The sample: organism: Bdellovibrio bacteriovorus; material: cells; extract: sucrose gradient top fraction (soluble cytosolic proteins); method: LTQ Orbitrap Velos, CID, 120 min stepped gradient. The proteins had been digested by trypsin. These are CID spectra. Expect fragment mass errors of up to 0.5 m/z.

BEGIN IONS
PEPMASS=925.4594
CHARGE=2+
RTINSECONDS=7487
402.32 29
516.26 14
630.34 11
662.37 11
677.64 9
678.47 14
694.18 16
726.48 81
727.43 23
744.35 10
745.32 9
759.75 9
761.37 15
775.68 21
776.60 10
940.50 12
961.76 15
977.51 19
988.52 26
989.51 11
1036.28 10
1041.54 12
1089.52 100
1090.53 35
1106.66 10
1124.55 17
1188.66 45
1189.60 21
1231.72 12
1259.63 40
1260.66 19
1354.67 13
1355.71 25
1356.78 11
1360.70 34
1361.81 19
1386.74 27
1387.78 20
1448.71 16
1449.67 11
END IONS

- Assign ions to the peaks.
  402.32: y_4
516.26: y_5
726.48: y_7
988.52: y_9
1089.52: y_10
1188.66: y_11
1259.63: y_12
630.34: y_12++
1360.70: y_13
662.37: b_6
761.37: b_7
977.51: b_9
1124.55: b_10
1448.71: b_13
744.35: b_7-NH3
727.43: y_7 13C
989.51: y_9 13C
1090.53: y_10 13C
1189.60: y_11 13C
1260.66: y_12 13C
1361.81: y_13 13C
1449.67: b_13 13C

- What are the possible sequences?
  MPNFTAVTDFPLNPTGK - 0.99

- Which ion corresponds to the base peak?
  m/z 1089.52: y_10, the last 10 residues (TDFPLNPTGK), charge 1+.